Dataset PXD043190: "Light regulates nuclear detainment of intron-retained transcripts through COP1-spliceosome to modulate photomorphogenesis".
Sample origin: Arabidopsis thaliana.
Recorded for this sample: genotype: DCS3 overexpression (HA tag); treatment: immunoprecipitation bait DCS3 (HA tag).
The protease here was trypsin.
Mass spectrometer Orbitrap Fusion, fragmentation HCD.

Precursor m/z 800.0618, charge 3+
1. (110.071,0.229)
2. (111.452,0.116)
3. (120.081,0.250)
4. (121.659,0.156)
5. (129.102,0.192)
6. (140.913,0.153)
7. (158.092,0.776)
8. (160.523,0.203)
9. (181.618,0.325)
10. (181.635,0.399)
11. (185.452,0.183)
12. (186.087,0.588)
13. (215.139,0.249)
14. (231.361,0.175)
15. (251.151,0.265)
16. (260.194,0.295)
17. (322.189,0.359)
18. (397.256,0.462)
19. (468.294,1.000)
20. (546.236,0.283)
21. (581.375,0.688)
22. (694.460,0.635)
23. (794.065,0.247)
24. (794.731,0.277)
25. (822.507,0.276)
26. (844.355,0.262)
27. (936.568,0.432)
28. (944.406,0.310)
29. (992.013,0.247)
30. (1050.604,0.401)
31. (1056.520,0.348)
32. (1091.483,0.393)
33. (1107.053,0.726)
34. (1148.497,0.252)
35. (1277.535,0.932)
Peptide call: NATEERDQFGEANNQIIAHLK (confidence 0.99)
Molecular formula: C101H160N32O36
Theoretical neutral mass: 2397.1673 Da
Mass error: -1.6 ppm
Explained intensity: 83%
Backbone bonds with an ion: 15 of 20
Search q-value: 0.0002
Measured neutral mass: 2397.164 Da
Residues whose order the peaks leave open: N1-A2, E5-Q8, L20-K21
Peak labels: H immonium 110.071, F immonium 120.081, y(1)-18 129.102, a(2) 158.092, b(2) 186.087, int HL 251.151, y(2) 260.194, int IAH 322.189, y(3) 397.256, y(4) 468.294, b(9)(2+) 546.236, y(5) 581.375, y(6) 694.460, parent-18(3+) 794.065, y(7) 822.507, b(15)-17(2+) 844.355, y(8) 936.568, b(8) 944.406, y(17)(2+) 992.013, y(9) 1050.604, y(18)(2+) 1056.520, b(9) 1091.483, y(19)(2+) 1107.053, b(10) 1148.497, b(11) 1277.535